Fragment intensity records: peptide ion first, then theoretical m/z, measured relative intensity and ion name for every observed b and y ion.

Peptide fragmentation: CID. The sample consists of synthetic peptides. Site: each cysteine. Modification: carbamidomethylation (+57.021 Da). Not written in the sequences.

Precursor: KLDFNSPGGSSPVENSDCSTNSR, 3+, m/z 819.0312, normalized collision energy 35
242.186	12	b2
262.151	59	y2
353.182	12	b6^2+
357.213	48	b3
362.656	36	y6^2+
376.194	119	y3
401.708	12	b7^2+
420.169	24	y7^2+
430.219	24	b8^2+
458.730	24	b9^2+
463.685	166	y8^2+
477.242	143	y4
502.246	36	b10^2+
504.282	71	b4
520.707	95	y9^2+
545.762	48	b11^2+
564.274	392	y5
585.228	380	y10^2+
594.288	107	b12^2+
618.325	107	b5
634.762	119	y11^2+
643.822	297	b13^2+
683.289	999	y12^2+
705.357	488	b6
708.344	357	b14^2+
724.304	285	y6
726.805	285	y13^2+
765.365	392	b15^2+
770.321	83	y14^2+
798.831	166	y15^2+
802.409	369	b7
808.881	285	b16^2+
827.342	12	y16^2+
839.331	535	y7
859.431	107	b8
866.395	250	b17^2+
875.868	820	y17^2+
916.452	119	b9
919.385	250	y18^2+
926.363	488	y8
946.410	214	b18^2+
976.406	71	y19^2+
989.926	59	b19^2+
1003.484	190	b10
1040.406	559	y9
1049.940	59	y20^2+
1090.516	666	b11
1097.471	107	b21^2+
1107.454	95	y21^2+
1140.987	59	b22^2+
1169.449	285	y10
1187.569	24	b12
1268.517	36	y11
1286.638	226	b13
1365.570	131	y12
1415.680	119	b14
1452.602	12	y13

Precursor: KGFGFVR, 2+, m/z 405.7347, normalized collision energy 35
175.119	70	y1
186.124	30	b2
274.187	20	y2
313.176	30	y5^2+
333.192	20	b3
390.214	20	b4
421.256	40	y3
478.277	170	y4
537.282	10	b5
625.346	220	y5
636.350	50	b6
682.367	999	y6

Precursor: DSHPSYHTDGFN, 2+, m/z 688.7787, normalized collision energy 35
280.129	40	y2
337.151	30	y3
340.125	250	b3
412.670	10	b7^2+
437.178	20	b4
452.178	100	y4
463.194	40	b8^2+
470.693	20	y8^2+
519.220	80	y9^2+
520.707	120	b9^2+
524.210	40	b5
549.218	100	b10^2+
553.225	190	y5
587.749	350	y10^2+
622.752	629	b11^2+
631.265	350	y11^2+
824.332	210	b7
853.348	70	y7
925.380	160	b8
940.380	80	y8
1037.432	999	y9
1040.407	110	b9
1097.428	40	b10
1244.497	20	b11

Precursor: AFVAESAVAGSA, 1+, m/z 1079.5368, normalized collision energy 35
518.261	24	b5
676.330	96	b7
691.326	36	y8
775.398	337	b8
846.436	626	b9
861.431	24	y10
903.457	445	b10
990.489	999	b11
1008.500	24	y11